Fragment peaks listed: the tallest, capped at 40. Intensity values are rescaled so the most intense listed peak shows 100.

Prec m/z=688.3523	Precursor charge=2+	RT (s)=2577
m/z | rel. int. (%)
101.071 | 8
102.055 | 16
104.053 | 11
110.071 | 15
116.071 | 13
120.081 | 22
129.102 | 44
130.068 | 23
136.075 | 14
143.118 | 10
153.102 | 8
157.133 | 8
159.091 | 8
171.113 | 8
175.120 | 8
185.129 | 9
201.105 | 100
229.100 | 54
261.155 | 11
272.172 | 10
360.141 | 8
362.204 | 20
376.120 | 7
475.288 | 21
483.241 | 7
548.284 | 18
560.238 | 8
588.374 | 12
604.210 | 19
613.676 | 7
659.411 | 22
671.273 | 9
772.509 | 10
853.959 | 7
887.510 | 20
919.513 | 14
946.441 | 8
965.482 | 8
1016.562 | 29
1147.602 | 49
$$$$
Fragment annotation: 261.155 y3+ | 362.204 y4+ | 475.288 y5+ | 588.374 y6+ | 659.411 y7+ | 1016.562 y10+ | 1147.602 y11+ | 229.100 b2+ | 360.141 b3+ | 604.210 b5+ | 129.102 y1-H2O+ | 201.105 a2+ | 157.133 int IA-CO | 185.129 int IA | 376.120 int MED | 102.055 immonium E | 104.053 immonium M
Proposed sequence: [Delta:H(2)C(2)]-AMMEDIAILTGGK
Conf.: favoured
Neutral mass: 1374.690 Da

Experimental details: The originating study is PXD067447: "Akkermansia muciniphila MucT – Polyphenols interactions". Source species: Akkermansia muciniphila ATCC BAA-835. The sample: strain: MucT (ATCC BAA-835); material: cells; medium: basal medium; treatment: vehicle control; time: 21 h. Protein digestion was performed with trypsin. For these measurements the instrument was Orbitrap Exploris 480 and fragmentation was done by HCD.